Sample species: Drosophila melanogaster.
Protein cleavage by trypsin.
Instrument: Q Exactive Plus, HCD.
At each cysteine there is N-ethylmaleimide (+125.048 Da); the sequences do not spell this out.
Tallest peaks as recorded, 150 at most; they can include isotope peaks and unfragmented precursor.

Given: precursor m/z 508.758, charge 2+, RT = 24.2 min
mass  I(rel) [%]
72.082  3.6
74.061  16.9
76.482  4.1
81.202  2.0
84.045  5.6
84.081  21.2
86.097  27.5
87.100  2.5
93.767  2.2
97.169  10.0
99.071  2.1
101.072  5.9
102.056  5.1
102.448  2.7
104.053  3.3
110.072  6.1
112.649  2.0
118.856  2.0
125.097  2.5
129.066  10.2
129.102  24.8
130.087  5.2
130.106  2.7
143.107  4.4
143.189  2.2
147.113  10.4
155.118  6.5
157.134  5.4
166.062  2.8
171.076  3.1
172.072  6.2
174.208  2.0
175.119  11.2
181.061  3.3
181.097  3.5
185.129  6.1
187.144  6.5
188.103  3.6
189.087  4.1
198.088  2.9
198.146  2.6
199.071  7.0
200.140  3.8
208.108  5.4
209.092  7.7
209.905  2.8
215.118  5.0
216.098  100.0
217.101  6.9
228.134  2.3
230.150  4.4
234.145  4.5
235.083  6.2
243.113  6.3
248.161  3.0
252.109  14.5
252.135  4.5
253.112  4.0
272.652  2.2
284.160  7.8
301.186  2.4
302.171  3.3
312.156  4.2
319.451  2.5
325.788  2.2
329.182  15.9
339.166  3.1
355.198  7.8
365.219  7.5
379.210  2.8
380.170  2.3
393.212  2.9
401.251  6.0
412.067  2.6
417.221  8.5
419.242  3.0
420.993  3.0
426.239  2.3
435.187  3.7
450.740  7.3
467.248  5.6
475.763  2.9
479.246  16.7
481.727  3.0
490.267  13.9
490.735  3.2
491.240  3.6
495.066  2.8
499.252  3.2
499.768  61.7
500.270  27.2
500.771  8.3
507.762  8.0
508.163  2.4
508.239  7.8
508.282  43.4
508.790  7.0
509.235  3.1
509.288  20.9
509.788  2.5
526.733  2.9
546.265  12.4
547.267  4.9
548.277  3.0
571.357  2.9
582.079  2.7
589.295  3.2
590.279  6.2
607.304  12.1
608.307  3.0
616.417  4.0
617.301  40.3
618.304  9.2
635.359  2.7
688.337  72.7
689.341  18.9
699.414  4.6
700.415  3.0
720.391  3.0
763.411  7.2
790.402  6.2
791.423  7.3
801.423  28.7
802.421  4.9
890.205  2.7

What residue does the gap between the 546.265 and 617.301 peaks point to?
Between the peaks lies a gap of 71.036, matching alanine (A), for which the residue mass is 71.037.

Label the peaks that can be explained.
m/z 175.119: y1+ +R
m/z 417.221: y3+ +NQ
m/z 546.265: y4+ +E
m/z 617.301: y5+ +A
m/z 688.337: y6+ +A
m/z 801.423: y7+ +I
m/z 216.098: b2+ +TN
m/z 329.182: b3+ +I
m/z 198.088: b2-H2O+
m/z 199.071: b2-NH3+
m/z 312.156: b3-NH3+
m/z 74.061: a1+
m/z 188.103: a2+
m/z 301.186: a3+
m/z 157.134: int IA-CO
m/z 185.129: int IA
m/z 200.140: int NI-CO
m/z 228.134: int NI
m/z 84.045: E-H2O immonium
m/z 86.097: L/I immonium
m/z 101.072: Q immonium
m/z 102.056: E immonium
m/z 87.100: L/I immonium 13C
m/z 217.101: b2+ 13C
m/z 547.267: y4+ 13C
m/z 618.304: y5+ 13C
m/z 689.341: y6+ 13C
m/z 802.421: y7+ 13C

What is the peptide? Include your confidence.
TNIAAENQR
Match probability: 0.99

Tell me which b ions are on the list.
b2 and b3.